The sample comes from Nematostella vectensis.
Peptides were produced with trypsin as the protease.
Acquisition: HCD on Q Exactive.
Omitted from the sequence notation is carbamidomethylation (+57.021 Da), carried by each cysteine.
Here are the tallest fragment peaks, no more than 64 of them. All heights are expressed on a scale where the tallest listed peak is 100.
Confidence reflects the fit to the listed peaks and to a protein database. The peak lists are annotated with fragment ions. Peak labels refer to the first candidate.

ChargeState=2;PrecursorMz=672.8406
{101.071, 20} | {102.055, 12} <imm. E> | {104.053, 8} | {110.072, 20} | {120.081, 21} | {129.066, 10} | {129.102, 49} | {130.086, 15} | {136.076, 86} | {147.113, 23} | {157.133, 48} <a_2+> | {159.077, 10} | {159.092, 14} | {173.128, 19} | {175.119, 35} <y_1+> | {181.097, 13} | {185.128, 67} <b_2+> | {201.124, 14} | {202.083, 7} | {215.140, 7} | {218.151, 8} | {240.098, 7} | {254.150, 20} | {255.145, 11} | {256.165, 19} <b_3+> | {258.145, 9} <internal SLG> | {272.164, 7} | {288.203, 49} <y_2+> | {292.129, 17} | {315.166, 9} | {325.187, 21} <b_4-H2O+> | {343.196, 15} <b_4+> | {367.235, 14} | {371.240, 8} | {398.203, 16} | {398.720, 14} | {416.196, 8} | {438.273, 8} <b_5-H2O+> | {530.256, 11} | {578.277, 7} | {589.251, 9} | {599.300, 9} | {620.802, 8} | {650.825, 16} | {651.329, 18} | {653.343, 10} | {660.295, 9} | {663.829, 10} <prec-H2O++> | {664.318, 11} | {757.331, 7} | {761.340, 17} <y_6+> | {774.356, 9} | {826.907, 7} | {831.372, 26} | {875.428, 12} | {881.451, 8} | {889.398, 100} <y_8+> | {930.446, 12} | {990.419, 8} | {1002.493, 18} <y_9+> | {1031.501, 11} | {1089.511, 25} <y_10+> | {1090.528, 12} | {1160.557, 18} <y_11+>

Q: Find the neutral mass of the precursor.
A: 1343.667 Da [(m/z − 1.00728) × 2].

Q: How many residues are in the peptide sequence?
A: 13 residues in total.

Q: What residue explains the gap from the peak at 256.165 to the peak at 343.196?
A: It works out to 87.031, which fits serine (S) (residue mass 87.032).

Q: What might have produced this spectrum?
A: ALASLGANDEDIR 99%

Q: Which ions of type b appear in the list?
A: b2, b3 and b4.